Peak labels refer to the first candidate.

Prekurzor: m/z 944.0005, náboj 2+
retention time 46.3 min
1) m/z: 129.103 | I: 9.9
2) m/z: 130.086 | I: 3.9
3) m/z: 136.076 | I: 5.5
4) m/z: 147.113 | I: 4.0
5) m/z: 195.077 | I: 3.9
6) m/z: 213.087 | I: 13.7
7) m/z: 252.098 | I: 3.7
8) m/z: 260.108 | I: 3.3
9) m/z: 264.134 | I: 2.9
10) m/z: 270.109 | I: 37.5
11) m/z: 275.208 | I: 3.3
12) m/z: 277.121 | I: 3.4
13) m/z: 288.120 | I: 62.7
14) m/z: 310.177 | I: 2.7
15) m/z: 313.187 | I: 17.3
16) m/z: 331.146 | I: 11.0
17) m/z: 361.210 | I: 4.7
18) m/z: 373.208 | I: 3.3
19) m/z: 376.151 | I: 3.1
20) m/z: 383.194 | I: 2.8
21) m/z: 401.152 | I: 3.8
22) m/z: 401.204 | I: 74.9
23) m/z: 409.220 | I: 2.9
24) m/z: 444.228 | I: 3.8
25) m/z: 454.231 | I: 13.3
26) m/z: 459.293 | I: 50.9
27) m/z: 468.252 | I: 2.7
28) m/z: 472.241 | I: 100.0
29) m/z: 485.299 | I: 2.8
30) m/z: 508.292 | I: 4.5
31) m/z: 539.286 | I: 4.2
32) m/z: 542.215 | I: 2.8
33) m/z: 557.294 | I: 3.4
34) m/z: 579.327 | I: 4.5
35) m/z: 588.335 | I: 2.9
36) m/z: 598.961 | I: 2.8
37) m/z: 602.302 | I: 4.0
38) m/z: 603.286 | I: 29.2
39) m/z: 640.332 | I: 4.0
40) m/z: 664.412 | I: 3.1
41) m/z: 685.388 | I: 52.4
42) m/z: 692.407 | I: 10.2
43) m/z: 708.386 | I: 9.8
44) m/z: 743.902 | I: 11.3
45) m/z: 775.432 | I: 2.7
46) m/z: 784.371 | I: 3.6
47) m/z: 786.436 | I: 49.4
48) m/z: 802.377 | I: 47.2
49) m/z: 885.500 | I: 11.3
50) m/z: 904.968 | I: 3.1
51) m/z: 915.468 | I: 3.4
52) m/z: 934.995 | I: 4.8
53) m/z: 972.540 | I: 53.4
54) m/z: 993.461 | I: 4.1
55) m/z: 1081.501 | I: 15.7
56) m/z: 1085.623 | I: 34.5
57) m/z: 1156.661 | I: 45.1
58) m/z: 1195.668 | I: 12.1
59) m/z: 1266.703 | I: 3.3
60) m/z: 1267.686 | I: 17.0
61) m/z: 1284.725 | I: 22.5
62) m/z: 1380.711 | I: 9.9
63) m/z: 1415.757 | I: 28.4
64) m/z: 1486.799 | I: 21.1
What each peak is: y1 +K at 147.113 | y2 +K at 275.208 | y4 +PS at 459.293 | y5 +E at 588.335 | y6 +P at 685.388 | y7 +T at 786.436 | y8 +V at 885.500 | y9 +S at 972.540 | y10 +L at 1085.623 | y11 +A at 1156.661 | y12 +Q at 1284.725 | y13 +M at 1415.757 | y13(2+) at 708.386 | y14 +A at 1486.799 | y14(2+) at 743.902 | b3 +[Acetyl]-STG at 288.120 | b4 +L at 401.204 | b5 +A at 472.241 | b6 +M at 603.286 | b8 +QA at 802.377 | b9 +L at 915.468 | y1-18 at 129.103 | y1-17 at 130.086 | y12-18 at 1266.703 | y12-17 at 1267.686 | b2-18 at 213.087 | b3-18 at 270.109 | b4-18 at 383.194 | b5-18 at 454.231 | b8-18 at 784.371 | a4 at 373.208 | prec-18(2+) at 934.995 | int. MQ at 260.108 | int. QAL at 313.187 | int. AMQ at 331.146 | int. LAMQ at 444.228 | int. PEPSK at 539.286
Sequence: [Acetyl]-STGLAMQALSVTPEPSKK
How sure: 99%
PTMs: acetylation on the N-terminus; Share of listed intensity explained: 87%; Bonds covered: 14 of 17; Residues whose order the peaks leave open: S1-G3, P15-S16

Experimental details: Taxonomy: Homo sapiens. Fragmentation was done with HCD.